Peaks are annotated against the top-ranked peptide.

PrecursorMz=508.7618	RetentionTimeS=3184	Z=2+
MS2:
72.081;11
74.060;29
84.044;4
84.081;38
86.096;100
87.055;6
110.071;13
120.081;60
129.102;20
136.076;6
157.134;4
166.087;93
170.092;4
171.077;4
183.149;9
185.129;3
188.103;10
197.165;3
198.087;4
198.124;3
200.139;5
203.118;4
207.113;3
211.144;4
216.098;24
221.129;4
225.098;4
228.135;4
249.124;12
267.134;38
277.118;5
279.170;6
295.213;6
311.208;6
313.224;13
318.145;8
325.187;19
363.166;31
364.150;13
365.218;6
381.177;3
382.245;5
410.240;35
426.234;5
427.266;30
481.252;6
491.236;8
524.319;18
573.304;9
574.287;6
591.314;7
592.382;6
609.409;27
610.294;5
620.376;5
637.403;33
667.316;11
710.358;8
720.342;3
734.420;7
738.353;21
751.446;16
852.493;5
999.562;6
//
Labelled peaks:
166.087: y1
279.170: y2
610.294: b7
667.316: b8
738.353: b9
720.342: b9-H2O
710.358: a9
198.087: internal SAG-H2O
216.098: internal SAG
228.135: internal AGV
72.081: V immonium
86.096: L/I immonium
110.071: H immonium
120.081: F immonium
Proposed sequence: SAHSAGVGAIF 0.90
Modifications: none; Theoretical neutral mass: 1015.5087 Da; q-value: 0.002; Residues whose order the peaks leave open: S1-V7

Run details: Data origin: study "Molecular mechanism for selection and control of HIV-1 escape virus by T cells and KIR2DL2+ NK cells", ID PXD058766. Organisms in this study: Homo sapiens and Human immunodeficiency virus 1. Experimental condition: strain: CD4.221-C*12:02; material: B lymphoblastoid cells; treatment: HIV-1 NL4-3 PolV472A infection; genotype: virus Pol V472A mutant; time: 3 days post infection; extract: HLA class I peptides (W6/32 immunoprecipitation); fraction: even fraction pool. Keep in mind that nobody digested this sample with a protease before measuring it. The instrument in this experiment was Q Exactive HF.